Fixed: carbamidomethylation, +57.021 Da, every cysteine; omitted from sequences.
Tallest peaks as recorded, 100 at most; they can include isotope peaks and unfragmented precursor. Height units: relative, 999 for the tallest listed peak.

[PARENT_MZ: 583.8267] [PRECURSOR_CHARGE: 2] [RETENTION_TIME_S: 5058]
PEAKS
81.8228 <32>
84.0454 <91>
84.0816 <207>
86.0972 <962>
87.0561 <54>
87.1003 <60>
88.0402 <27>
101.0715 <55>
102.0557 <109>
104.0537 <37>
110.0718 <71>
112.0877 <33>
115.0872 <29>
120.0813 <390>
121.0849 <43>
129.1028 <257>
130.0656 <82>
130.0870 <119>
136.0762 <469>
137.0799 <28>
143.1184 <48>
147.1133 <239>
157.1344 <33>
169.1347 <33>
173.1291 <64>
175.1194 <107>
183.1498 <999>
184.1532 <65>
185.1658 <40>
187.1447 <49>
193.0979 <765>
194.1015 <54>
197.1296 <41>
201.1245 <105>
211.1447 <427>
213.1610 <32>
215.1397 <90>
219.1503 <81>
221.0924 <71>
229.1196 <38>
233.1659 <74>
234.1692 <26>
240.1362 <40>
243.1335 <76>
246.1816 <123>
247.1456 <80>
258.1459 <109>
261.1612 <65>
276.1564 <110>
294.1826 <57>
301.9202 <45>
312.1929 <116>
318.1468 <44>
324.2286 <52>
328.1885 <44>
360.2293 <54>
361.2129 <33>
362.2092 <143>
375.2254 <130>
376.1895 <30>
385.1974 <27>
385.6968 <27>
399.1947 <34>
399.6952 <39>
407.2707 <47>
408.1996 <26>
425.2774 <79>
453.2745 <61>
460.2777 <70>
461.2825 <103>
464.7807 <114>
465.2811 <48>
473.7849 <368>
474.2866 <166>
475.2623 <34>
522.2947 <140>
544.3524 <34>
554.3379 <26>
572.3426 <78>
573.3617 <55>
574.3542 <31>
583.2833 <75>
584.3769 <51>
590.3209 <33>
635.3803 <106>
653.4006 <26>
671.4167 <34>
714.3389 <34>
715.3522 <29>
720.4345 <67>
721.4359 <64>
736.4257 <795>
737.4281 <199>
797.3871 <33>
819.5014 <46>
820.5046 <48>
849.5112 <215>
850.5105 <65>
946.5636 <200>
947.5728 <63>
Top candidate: GYPITLFVEK, 99%
Modifications: none
Molecular formula: C57H87N11O15
Calculated monoisotopic mass: 1165.6383 Da
Precursor error: +0.5 ppm
Backbone bonds with an ion: 8 of 9
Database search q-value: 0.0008
Peptide ends: one end was not made by the enzyme
Residues whose order the peaks leave open: G1-Y2
Assignments:
84.0454 → immonium E-H2O
84.0816 → immonium K-NH3
86.0972 → immonium L/I
87.1003 → immonium L/I M+1
102.0557 → immonium E
120.0813 → immonium F
121.0849 → immonium F M+1
129.1028 → y1-H2O
130.0870 → y1-NH3
136.0762 → immonium Y
137.0799 → immonium Y M+1
147.1133 → y1
183.1498 → internal PI-CO
184.1532 → internal PI-CO M+1
187.1447 → internal IT-CO
193.0979 → a2
194.1015 → a2 M+1
197.1296 → internal IT-H2O
201.1245 → internal VE-CO
211.1447 → internal PI
215.1397 → internal IT
219.1503 → internal FV-CO
221.0924 → b2
229.1196 → internal VE
233.1659 → internal LF-CO
234.1692 → internal LF-CO M+1
247.1456 → internal FV
258.1459 → y2-H2O
261.1612 → internal LF
276.1564 → y2
294.1826 → internal PIT-H2O
312.1929 → internal PIT
318.1468 → b3
360.2293 → internal LFV
362.2092 → internal TLF
375.2254 → y3
376.1895 → internal FVE
425.2774 → internal PITL
464.7807 → y8-H2O++
465.2811 → y8-H2O++ M+1
473.7849 → y8++
474.2866 → y8++ M+1
522.2947 → y4
572.3426 → internal PITLF
635.3803 → y5
671.4167 → internal PITLFV
736.4257 → y6
737.4281 → y6 M+1
849.5112 → y7
850.5105 → y7 M+1
946.5636 → y8
947.5728 → y8 M+1

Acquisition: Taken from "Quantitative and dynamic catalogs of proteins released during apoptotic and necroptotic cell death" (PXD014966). Origin (species): Homo sapiens. Experimental condition: time: 3 h; method: label-free. Digestion enzyme: trypsin. Method used for fragmentation: HCD.